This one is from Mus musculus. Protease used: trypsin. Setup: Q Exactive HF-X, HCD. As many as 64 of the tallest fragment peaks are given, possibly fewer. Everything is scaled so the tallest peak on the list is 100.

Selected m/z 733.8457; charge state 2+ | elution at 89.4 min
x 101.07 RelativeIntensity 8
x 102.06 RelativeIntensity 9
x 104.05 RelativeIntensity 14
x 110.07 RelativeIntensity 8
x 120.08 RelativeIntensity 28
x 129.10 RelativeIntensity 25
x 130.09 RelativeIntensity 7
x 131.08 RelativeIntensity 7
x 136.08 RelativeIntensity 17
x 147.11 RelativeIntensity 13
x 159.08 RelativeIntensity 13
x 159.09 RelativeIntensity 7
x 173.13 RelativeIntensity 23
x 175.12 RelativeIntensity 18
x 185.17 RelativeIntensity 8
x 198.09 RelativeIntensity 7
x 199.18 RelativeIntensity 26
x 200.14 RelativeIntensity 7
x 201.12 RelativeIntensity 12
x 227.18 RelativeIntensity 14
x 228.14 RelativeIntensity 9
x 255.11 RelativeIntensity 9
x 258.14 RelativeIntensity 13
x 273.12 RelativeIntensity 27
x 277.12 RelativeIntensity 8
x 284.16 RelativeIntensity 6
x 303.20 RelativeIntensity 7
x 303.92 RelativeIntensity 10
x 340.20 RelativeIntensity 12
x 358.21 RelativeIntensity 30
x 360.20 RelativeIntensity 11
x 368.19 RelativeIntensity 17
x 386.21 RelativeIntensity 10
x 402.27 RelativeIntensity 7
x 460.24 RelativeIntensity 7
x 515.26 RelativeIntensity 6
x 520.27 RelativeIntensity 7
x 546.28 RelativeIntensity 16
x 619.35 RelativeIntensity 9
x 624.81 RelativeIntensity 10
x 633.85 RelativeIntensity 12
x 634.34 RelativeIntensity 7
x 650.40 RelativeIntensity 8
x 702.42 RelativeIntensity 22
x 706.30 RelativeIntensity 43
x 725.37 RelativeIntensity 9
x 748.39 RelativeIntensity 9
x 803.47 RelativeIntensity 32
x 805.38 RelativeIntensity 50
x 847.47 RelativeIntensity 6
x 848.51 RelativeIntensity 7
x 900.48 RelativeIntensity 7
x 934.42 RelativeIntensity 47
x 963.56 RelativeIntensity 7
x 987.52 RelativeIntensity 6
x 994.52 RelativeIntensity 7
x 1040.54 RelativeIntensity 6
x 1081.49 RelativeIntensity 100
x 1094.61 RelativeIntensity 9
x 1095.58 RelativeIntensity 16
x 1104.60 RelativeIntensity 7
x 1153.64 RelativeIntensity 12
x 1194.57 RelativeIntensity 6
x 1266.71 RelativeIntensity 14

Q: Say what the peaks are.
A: 175.12 is y1, 360.20 is y3, 546.28 is y4, 706.30 is y5, 805.38 is y6, 934.42 is y7, 1081.49 is y8, 1194.57 is y9, 159.08 is b2, 273.12 is b4, 386.21 is b5, 198.09 is b3-H2O, 255.11 is b4-H2O, 368.19 is b5-H2O, 515.26 is b6-H2O, 131.08 is a2, 358.21 is a5, 228.14 is internal-GGI, 277.12 is internal-FE, 102.06 is immonium E, 120.08 is immonium F, 159.09 is immonium W

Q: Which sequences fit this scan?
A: GTGGIFEVC[+57.0215]WNAR, 0.99

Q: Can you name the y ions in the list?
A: y1, y3, y4, y5, y6, y7, y8 and y9.

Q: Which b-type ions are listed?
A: b2, b4 and b5.

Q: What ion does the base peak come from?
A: The peak at m/z 1081.49 is the ion y8, which here means the last 8 residues (FEVCWNAR), charge 1+.

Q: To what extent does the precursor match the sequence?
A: Calc. m/z 733.8459, error -0.3 ppm.